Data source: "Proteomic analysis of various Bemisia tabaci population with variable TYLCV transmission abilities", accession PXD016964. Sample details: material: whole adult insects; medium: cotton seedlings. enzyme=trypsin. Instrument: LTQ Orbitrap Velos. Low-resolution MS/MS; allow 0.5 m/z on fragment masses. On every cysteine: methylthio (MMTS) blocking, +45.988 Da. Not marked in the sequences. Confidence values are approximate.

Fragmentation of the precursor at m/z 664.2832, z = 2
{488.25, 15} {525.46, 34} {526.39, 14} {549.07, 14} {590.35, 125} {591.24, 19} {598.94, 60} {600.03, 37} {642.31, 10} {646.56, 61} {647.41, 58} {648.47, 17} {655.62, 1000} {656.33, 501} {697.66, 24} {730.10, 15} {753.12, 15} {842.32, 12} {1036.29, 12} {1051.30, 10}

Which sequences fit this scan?
QYEQHEHDEL
Confidence in the match: 99%

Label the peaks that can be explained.
b9++ 598.94